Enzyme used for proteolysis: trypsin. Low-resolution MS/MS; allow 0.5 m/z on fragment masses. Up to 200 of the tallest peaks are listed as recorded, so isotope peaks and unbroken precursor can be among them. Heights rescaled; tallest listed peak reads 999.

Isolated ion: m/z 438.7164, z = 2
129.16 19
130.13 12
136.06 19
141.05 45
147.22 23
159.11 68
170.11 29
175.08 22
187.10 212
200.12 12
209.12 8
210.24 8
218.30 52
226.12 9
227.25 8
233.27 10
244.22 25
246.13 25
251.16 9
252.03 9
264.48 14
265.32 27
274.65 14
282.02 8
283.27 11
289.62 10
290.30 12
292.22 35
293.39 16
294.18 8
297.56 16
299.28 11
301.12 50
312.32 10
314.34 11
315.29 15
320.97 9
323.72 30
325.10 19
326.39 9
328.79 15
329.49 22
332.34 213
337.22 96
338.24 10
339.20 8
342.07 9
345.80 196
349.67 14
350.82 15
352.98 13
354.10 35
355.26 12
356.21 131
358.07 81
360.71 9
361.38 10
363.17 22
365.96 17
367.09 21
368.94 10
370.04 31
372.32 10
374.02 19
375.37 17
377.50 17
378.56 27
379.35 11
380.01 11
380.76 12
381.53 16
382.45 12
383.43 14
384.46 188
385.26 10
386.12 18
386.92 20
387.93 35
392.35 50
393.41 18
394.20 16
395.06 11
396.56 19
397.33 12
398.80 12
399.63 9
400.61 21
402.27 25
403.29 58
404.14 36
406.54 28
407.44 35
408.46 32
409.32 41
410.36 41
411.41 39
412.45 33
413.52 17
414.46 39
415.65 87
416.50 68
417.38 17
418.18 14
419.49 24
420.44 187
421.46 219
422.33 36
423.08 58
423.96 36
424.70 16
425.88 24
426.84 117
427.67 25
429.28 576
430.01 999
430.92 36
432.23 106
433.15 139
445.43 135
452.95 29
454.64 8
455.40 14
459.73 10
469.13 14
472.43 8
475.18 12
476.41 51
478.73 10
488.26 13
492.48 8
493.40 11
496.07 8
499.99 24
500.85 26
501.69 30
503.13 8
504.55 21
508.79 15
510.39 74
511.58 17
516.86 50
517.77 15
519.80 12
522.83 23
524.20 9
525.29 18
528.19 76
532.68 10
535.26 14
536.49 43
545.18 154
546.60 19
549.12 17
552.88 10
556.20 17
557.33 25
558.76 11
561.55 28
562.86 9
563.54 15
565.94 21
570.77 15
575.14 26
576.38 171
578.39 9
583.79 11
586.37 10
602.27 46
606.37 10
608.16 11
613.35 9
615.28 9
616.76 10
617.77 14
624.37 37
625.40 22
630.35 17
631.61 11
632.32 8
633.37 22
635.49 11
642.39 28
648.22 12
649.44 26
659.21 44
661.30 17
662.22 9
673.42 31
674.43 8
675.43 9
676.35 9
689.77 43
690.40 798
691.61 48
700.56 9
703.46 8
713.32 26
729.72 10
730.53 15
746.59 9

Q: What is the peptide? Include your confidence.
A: GENMINAK
Confidence in the match: 99%

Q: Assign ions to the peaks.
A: 147.22 = y1, 218.30 = y2, 332.34 = y3, 445.43 = y4, 576.38 = y5, 690.40 = y6, 345.80 = y6^2+, 187.10 = b2, 301.12 = b3, 432.23 = b4, 545.18 = b5, 673.42 = y6-NH3, 713.32 = b7-NH3, 159.11 = a2, 430.01 = p-H2O^2+, 674.43 = y6-NH3 iso1

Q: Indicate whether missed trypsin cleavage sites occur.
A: Zero.

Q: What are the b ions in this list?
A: b2, b3, b4 and b5.

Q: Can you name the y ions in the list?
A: y1, y2, y3, y4, y5 and y6.

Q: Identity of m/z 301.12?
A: It is b3 at m/z 301.12: the first 3 residues (GEN), charge 1+.